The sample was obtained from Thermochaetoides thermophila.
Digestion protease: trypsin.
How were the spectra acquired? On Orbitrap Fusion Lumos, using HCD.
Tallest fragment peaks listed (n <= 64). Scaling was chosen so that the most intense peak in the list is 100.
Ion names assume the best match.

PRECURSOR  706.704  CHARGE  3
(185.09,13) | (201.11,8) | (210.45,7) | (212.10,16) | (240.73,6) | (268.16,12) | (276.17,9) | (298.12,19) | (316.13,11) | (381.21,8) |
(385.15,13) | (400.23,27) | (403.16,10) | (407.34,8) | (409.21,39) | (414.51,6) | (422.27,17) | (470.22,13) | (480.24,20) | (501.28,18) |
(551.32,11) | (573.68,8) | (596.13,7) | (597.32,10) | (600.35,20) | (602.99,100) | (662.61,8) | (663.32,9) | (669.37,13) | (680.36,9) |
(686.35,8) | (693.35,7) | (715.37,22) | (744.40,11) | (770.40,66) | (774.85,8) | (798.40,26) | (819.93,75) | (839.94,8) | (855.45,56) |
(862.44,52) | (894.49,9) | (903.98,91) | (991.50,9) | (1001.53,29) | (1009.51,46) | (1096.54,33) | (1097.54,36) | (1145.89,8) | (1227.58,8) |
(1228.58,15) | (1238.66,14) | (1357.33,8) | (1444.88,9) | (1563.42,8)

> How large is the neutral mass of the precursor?
From (m/z − 1.00728) × 3 we get 2117.090 Da.

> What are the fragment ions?
y3 422.27, y4 551.32, y5 680.36, y7 894.49, y8 1009.51, y10 1238.66, y11++ 669.37, y13++ 770.40, y14++ 819.93, y15++ 855.45, y16++ 903.98, y16+++ 602.99, b4 409.21, b5 480.24, b13++ 663.32, y8-H2O 991.50, a4 381.21, int PAV 268.16, int FK 276.17, int PAVSD 470.22

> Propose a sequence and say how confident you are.
(-17.03)-QSLPAVSDVTKDTLEEFKK - near certain